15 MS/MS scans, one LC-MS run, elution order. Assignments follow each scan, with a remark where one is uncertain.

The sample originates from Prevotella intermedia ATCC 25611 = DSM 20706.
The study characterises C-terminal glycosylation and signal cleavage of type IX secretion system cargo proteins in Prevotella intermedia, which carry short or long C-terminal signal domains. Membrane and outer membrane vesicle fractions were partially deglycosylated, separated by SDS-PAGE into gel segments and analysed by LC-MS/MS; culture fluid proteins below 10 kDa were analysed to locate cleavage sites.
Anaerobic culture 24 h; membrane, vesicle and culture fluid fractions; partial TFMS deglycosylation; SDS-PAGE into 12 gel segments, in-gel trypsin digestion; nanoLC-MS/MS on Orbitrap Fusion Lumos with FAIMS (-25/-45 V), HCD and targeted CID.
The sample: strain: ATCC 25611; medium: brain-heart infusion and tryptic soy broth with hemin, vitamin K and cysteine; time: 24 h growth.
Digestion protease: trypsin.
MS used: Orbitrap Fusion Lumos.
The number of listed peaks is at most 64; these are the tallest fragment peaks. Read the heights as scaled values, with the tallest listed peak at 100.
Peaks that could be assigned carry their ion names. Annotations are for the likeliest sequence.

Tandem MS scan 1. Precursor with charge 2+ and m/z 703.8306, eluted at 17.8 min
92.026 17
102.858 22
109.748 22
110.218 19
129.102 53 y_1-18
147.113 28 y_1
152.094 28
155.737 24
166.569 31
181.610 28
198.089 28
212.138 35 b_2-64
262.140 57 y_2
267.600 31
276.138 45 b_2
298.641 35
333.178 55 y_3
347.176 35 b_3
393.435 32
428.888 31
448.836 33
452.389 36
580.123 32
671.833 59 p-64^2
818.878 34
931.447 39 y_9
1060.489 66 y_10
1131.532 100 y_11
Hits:
#1 M(+15.99)KAEAE(+14.02)QNAAADK, 80%
Precursor neutral mass: 1405.647 Da

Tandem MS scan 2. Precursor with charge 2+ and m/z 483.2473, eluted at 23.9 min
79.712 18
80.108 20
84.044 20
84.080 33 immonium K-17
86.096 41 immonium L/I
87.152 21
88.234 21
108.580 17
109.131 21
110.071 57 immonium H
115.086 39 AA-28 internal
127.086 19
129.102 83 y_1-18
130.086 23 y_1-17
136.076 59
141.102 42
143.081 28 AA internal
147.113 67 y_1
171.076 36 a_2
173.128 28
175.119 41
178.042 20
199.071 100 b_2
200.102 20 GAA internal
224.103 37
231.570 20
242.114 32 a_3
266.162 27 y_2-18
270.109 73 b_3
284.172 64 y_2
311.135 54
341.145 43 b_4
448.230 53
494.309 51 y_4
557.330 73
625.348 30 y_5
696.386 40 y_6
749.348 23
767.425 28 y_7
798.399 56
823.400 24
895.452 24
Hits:
#1 (+26.02)-DGAAMPIHK, 85%
PTMs: an acetaldehyde adduct on the N-terminus | Explained intensity: 56% | Precursor neutral mass: 964.480 Da | Order taken from the database: D1-G2, P6-I7

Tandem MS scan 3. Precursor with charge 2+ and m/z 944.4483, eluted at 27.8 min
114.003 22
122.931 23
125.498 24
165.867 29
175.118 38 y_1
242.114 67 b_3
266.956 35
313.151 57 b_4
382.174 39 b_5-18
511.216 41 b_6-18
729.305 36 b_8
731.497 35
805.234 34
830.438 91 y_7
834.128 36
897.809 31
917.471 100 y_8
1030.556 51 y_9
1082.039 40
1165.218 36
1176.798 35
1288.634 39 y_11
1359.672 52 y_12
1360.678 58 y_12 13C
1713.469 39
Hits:
#1 (+26.02)-SGAASEAEELSPAETKER, 90%
PTMs: an acetaldehyde adduct on the N-terminus | Explained intensity: 61% | Precursor neutral mass: 1886.882 Da | Order taken from the database: S1-A3, S5-E6, P12-E17

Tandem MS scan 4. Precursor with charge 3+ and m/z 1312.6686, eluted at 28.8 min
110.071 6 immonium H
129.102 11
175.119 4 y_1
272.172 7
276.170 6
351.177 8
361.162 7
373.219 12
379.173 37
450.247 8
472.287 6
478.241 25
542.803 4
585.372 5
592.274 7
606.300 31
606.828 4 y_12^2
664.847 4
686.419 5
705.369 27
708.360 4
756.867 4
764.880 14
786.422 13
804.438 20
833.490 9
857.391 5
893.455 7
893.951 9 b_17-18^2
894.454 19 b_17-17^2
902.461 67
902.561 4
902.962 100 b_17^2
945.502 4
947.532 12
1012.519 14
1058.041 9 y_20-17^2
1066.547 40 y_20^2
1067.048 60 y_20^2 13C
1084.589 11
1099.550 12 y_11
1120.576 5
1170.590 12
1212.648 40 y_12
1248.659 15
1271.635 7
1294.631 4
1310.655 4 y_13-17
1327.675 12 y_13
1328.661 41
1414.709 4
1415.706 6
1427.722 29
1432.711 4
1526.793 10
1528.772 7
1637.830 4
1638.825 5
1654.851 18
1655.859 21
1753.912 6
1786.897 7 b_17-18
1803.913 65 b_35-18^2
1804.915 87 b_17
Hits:
#1 DKYEIVLGNTSIGLEGN(+0.98)LDM(+15.99)TISKDLASSIGGDVTHR, 15%
#2 DKYEIVLGNTSIGLEGNLDM(+15.99)TISKDLASSIGGDVTHR as its M+1 isotope, 15%
A deamidated peptide is hard to tell from a heavier isotope of the unmodified one.
Precursor neutral mass: 3934.984 Da

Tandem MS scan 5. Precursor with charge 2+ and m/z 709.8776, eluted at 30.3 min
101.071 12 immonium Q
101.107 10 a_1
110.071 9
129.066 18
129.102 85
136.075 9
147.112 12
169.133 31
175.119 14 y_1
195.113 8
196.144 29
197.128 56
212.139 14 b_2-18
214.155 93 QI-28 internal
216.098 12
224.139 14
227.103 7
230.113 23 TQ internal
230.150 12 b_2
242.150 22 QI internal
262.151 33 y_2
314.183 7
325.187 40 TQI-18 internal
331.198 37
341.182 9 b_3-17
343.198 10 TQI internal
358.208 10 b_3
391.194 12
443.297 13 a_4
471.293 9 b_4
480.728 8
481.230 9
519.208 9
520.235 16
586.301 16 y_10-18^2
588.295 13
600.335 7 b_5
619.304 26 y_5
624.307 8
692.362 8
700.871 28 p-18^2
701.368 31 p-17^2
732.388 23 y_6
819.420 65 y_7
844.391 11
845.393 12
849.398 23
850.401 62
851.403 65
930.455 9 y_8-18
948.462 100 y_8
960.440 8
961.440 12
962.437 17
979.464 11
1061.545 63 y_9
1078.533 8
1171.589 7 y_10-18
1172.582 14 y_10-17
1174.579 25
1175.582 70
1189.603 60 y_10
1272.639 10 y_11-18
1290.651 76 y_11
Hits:
#1 KTQIESLAE(+14.02)E(+14.02)SR, 90%
PTMs: methylation on E9 and methylation on E10 | Formula: C59H103N17O23 | Explained intensity: 54% | Precursor neutral mass: 1417.741 Da | Order taken from the database: A8-E10

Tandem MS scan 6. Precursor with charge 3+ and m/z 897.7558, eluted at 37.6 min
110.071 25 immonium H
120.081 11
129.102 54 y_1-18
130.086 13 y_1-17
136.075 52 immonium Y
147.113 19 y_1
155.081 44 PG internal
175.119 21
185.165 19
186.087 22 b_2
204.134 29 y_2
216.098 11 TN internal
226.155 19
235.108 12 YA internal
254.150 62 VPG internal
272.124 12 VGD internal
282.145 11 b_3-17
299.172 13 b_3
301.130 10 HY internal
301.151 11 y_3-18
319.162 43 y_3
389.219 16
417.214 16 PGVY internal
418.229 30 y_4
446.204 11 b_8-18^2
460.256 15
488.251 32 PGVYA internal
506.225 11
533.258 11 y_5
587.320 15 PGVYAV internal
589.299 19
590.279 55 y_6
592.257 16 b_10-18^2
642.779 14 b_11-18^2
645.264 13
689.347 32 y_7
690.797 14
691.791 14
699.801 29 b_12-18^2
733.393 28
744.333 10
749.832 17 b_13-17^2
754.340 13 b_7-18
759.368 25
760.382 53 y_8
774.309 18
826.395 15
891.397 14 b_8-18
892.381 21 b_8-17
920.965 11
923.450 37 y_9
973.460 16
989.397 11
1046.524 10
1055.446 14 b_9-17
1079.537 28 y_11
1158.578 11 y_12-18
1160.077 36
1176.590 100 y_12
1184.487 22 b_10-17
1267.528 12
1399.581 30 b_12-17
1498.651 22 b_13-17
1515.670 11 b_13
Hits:
#1 QGIETNEHYETNVPGVYAVGDVN(+0.98)GK, 99%
PTMs: deamidation on N23 | Formula: C116H175N31O43 | Explained intensity: 75% | Precursor neutral mass: 2690.246 Da | Order taken from the database: Q1-G2, E4-V13, G15-V16

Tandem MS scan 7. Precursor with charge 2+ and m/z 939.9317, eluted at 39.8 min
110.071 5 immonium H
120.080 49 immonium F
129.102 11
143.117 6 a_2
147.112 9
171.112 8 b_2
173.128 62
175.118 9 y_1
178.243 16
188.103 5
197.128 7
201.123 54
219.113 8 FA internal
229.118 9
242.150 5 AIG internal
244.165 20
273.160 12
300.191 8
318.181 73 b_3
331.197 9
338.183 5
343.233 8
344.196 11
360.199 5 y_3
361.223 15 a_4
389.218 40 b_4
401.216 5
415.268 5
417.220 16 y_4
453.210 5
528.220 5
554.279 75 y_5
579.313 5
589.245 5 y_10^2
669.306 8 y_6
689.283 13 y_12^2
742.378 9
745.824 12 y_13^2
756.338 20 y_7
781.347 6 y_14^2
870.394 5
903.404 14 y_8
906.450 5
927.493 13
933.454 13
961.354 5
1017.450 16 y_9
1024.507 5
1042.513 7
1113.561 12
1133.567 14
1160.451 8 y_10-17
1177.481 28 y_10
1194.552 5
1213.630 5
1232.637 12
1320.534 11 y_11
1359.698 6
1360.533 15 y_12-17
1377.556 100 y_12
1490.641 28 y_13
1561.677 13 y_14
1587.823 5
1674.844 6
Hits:
#1 GLFAIGE(+14.02)C(+57.02)NFSDHGANR, 90%
PTMs: methylation on E7 and carbamidomethylation on C8 | Formula: C80H119N25O26S | Explained intensity: 60% | Precursor neutral mass: 1877.849 Da | Order taken from the database: G1-L2, A15-N16

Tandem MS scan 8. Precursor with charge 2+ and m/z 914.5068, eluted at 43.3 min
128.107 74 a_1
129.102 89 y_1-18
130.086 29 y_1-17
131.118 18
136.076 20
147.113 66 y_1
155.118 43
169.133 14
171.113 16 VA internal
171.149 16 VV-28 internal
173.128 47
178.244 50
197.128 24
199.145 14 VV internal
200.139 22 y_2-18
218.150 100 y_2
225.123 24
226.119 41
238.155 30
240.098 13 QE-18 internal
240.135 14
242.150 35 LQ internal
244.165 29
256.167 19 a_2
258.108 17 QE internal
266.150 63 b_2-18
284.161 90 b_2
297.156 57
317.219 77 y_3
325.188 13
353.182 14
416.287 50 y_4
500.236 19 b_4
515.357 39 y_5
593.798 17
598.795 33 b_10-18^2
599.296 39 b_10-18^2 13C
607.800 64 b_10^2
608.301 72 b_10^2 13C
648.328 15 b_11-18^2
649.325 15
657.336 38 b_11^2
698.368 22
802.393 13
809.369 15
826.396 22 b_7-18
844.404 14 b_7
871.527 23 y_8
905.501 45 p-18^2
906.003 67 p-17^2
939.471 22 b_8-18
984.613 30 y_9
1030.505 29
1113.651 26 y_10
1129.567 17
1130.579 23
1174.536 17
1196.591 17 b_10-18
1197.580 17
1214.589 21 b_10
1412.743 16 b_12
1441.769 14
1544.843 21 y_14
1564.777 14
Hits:
#1 (+42.01)-LQTDSKELQEVVVVAK, 60%
Precursor neutral mass: 1826.999 Da

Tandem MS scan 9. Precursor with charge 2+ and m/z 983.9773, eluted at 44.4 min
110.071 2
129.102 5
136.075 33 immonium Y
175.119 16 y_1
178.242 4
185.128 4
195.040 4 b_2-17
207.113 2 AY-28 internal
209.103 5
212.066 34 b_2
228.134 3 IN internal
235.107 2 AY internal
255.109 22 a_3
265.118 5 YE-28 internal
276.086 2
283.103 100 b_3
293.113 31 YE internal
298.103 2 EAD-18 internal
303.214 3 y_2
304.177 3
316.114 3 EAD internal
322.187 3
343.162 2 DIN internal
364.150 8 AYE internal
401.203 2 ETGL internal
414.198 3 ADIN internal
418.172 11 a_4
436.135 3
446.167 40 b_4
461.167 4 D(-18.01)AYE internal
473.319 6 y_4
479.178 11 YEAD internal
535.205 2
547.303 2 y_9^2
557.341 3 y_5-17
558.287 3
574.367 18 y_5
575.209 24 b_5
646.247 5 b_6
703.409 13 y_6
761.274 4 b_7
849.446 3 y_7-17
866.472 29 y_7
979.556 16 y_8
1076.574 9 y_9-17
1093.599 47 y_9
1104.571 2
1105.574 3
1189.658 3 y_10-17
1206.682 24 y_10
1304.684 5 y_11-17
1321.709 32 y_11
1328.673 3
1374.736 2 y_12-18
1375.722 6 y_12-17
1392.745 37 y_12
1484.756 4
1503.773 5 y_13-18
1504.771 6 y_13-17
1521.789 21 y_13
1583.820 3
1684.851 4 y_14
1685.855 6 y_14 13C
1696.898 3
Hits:
#1 ND(-18.01)AYEADINLYETGLKR, 90%
PTMs: dehydration on D2 | Formula: C86H131N23O30 | Explained intensity: 93% | Precursor neutral mass: 1965.940 Da | Order taken from the database: N1-D2, G14-L15

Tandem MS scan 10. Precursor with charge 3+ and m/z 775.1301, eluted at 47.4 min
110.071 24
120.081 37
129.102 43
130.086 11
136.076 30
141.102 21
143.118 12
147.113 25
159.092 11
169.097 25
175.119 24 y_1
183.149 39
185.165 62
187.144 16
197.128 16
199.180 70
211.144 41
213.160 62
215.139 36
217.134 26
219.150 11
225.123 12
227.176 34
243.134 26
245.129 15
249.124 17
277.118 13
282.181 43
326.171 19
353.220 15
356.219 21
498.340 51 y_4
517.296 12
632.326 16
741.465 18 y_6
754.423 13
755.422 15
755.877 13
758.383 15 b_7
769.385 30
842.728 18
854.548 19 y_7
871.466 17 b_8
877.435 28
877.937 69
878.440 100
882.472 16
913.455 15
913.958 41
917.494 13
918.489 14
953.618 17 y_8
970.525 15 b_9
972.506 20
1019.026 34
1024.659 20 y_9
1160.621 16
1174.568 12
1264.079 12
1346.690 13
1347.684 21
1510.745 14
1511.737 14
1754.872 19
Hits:
#1 RSEAINSIVQSIAVIKDPILR as its M+1 isotope, 90%
PTMs: none | Formula: C102H180N30O31 | Explained intensity: 12% | Precursor neutral mass: 2322.368 Da (M+1 peak) | Order taken from the database: R1-S7, Q10-I12, K16-D17, P18-L20

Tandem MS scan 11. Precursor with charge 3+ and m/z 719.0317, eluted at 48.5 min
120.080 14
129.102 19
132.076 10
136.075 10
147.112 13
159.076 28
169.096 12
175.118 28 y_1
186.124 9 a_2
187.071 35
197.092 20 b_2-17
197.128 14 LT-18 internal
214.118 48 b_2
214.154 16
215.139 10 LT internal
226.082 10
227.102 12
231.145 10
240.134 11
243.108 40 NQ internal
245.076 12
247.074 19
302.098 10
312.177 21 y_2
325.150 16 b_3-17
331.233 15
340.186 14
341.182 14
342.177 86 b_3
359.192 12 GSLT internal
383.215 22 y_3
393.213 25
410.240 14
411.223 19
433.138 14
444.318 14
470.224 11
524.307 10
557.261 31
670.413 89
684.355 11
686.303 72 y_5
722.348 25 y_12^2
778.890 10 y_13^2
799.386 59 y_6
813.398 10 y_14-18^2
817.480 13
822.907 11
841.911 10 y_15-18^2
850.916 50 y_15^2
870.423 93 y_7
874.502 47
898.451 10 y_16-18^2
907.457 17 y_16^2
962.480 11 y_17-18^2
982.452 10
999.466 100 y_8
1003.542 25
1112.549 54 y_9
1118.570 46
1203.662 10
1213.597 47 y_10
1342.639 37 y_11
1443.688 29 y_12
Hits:
#1 VNQIGSLTETLEAIDM(+57.02)AHR, 40%
#2 VNQIGSLTETLEAID(+57.02)MAHR, 30%
Same sequence; the site is what is uncertain.
Precursor neutral mass: 2154.073 Da

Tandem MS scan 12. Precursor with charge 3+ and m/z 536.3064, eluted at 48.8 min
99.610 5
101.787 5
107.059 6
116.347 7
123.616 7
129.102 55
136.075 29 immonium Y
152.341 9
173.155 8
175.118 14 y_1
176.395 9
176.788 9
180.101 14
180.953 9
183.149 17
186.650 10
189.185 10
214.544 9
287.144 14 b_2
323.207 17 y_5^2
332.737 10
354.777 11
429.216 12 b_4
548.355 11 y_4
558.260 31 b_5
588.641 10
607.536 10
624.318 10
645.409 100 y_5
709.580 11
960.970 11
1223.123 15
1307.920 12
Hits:
#1 (+26.02)-LM(+15.99)AAELYKPFIIR, 90%
PTMs: an acetaldehyde adduct on the N-terminus and oxidation on M2 | Explained intensity: 44% | Precursor neutral mass: 1605.897 Da | Order taken from the database: L1-M2, L6-K8, F10-I12

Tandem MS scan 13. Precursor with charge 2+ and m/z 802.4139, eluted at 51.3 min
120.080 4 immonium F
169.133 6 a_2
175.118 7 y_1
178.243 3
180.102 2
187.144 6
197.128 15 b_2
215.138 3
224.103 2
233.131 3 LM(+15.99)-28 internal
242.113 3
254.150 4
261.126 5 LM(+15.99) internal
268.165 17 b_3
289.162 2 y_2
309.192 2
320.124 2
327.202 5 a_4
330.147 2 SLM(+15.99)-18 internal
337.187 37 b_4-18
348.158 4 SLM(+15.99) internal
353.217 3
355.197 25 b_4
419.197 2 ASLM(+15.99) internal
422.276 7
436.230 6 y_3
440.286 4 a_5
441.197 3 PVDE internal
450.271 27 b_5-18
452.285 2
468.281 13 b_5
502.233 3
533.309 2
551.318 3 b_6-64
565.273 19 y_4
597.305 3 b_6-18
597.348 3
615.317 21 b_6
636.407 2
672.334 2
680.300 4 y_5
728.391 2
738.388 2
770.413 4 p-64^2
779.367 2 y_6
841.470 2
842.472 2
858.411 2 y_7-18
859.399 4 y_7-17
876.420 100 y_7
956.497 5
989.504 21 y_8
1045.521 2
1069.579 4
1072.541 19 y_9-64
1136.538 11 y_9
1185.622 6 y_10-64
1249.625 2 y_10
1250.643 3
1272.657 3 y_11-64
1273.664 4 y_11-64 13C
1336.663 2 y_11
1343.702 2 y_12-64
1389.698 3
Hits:
#1 (+26.02)-LGASLM(+15.99)IPVDEFNR, 90%
PTMs: an acetaldehyde adduct on the N-terminus and oxidation on M6 | Explained intensity: 85% | Precursor neutral mass: 1602.813 Da | Order taken from the database: L1-G2

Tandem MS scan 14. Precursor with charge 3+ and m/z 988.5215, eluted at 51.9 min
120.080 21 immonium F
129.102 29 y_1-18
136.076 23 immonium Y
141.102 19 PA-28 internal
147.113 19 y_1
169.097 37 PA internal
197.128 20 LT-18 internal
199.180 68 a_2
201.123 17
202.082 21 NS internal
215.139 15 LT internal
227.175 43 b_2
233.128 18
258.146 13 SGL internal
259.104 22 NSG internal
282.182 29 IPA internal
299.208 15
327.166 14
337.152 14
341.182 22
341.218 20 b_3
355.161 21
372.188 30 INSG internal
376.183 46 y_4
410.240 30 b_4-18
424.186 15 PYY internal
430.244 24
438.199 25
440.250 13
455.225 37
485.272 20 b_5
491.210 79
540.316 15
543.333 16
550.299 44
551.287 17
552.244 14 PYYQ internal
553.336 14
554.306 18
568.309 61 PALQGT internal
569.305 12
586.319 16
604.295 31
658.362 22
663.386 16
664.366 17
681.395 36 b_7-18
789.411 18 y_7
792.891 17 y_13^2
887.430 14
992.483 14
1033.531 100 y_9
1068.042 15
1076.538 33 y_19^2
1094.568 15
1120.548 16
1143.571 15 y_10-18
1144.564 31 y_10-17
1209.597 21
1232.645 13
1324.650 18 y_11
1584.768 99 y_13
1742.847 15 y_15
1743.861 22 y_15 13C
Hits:
#1 IINSGLTIPALQGTPYYQPFK(+58.01)LNGGDK, 35%
Precursor neutral mass: 2962.543 Da

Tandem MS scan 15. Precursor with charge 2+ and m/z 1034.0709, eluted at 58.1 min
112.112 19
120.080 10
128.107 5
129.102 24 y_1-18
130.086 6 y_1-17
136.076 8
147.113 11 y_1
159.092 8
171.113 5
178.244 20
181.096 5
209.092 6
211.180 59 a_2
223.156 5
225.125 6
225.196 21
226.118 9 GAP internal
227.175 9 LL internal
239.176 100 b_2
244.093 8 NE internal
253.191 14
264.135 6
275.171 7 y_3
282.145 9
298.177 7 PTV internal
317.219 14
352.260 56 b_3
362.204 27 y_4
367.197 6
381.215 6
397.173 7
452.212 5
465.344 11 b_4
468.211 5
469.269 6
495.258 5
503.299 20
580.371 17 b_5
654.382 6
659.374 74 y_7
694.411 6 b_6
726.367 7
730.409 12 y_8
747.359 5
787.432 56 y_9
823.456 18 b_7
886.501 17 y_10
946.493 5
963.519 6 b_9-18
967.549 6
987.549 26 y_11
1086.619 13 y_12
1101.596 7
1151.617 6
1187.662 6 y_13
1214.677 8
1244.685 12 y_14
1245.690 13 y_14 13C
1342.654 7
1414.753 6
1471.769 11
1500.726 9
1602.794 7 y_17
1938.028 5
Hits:
#1 (+26.02)-VLLLDNEGTVTVGAPTVSGAK, 90%
PTMs: an acetaldehyde adduct on the N-terminus | Explained intensity: 67% | Precursor neutral mass: 2066.127 Da | Order taken from the database: V1-L2, P15-V17, G19-A20